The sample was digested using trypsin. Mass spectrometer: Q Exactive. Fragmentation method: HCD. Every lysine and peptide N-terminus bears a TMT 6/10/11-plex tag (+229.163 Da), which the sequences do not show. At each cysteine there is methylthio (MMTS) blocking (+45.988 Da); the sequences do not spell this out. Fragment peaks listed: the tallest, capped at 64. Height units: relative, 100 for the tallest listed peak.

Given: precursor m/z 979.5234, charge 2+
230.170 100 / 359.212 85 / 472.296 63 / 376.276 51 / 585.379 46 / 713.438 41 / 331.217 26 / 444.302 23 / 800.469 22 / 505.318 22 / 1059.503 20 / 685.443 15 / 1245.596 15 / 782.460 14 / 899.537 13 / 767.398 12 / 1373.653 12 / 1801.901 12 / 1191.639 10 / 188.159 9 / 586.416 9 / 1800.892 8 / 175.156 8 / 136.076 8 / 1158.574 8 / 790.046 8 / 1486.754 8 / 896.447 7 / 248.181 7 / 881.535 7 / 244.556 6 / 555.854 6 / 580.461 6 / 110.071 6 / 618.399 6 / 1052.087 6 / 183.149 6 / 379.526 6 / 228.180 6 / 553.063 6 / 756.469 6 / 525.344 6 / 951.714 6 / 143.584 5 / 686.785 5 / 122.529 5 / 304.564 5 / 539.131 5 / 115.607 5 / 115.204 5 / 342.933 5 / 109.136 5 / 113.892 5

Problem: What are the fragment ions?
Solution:
- imm Y, 136.076
- cleaved tag, 230.170
- a1, 331.217
- b1, 359.212
- y1, 376.276
- a2, 444.302
- b2, 472.296
- y2, 505.318
- b3, 585.379
- y3, 618.399
- a4, 685.443
- b4, 713.438
- y4, 767.398
- b5-H2O, 782.460
- b5, 800.469
- b6-H2O, 881.535
- y5, 896.447
- b6, 899.537
- y6, 1059.503
- y7, 1158.574
- b8, 1191.639
- y8, 1245.596
- y9, 1373.653
- y10, 1486.754

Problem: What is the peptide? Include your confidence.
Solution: EILQSVYECIEK, 0.99

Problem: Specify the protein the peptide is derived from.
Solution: glycerol kinase (GK, A0A5F9D1H9), residues 74 to 85 (not unique: other genes encoding it, 1).

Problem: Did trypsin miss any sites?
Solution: It has none.

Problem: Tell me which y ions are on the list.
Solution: y1, y2, y3, y4, y5, y6, y7, y8, y9 and y10.

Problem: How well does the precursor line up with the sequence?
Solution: The expected m/z is 979.5226, making the error +0.8 ppm.